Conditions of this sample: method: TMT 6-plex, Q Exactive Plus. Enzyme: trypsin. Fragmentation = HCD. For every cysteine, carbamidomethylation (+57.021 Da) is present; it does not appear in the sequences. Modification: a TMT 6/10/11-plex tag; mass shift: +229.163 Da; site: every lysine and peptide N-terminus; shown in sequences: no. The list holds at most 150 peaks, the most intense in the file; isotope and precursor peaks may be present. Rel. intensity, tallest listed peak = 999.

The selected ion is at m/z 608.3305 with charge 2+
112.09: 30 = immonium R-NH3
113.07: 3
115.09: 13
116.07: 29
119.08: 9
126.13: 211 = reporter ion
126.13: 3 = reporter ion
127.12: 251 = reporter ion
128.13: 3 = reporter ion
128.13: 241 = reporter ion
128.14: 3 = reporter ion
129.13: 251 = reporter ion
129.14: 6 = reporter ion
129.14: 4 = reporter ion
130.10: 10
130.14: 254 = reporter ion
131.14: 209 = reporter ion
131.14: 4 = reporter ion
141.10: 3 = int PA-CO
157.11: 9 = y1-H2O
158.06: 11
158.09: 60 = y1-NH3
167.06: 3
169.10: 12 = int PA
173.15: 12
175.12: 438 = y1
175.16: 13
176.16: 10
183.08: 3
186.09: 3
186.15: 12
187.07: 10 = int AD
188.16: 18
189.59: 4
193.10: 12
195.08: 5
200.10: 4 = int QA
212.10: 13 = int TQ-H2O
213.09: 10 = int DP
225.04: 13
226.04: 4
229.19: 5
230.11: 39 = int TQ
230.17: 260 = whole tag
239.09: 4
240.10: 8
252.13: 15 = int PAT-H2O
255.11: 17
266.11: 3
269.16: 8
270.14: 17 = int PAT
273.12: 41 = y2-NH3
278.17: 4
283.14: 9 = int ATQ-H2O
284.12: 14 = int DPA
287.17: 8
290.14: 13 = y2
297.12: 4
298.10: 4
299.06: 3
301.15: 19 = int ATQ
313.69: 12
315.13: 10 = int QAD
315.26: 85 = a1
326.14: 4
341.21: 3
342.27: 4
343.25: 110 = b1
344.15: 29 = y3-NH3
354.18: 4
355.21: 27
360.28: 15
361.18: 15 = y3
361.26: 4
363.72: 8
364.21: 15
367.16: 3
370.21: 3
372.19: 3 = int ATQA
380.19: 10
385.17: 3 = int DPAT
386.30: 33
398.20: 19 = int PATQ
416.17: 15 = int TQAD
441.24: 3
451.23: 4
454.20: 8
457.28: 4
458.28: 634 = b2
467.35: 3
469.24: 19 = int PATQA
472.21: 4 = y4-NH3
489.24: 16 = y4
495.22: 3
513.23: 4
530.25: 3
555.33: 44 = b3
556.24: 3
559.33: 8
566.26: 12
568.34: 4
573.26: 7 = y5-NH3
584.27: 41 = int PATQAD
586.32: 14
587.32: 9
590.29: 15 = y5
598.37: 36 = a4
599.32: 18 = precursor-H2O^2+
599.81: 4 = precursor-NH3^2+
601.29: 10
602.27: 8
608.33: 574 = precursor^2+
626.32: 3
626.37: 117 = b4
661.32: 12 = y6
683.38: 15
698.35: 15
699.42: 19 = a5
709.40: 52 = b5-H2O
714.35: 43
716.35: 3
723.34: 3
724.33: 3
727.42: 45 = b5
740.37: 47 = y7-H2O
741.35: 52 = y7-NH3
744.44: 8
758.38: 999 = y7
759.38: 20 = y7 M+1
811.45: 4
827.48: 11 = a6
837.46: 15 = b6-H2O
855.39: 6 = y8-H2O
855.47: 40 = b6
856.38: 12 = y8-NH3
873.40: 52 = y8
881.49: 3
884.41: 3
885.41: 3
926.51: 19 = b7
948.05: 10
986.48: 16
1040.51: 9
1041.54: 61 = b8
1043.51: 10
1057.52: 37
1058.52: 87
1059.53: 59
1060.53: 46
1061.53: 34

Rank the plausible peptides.
LDPATQADR
Certainty: 0.99
Runners-up: none found

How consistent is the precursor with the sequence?
The calculated value is m/z 608.3302, and the resulting error is +0.5 ppm.

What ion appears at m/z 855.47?
m/z 855.47 is b6: the first 6 residues (LDPATQ), charge 1+.

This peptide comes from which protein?
Uncharacterized protein (CHLRE_14g612250v5, A0A2K3CXB9), residues 73 to 81.